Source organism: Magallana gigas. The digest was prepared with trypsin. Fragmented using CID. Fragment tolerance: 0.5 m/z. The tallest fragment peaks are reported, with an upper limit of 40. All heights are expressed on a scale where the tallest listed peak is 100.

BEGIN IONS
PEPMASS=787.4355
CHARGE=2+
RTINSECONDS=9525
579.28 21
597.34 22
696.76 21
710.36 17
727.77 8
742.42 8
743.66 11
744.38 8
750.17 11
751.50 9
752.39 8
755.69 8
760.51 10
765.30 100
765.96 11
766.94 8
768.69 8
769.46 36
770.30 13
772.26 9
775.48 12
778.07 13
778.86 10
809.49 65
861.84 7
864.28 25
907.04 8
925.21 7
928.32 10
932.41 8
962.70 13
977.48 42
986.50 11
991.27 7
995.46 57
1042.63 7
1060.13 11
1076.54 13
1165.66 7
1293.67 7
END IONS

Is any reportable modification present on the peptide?
The answer is no.

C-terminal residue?
Tyrosine, symbol Y.

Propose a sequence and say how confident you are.
LSPAEVLVWGLQVY - 99%

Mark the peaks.
765.30	y6
809.49	b8
995.46	b9
977.48	y8
864.28	y7
597.34	b6
579.28	y5 or b6-H2O
710.36	b7
1076.54	y9
1293.67	b12
1165.66	b11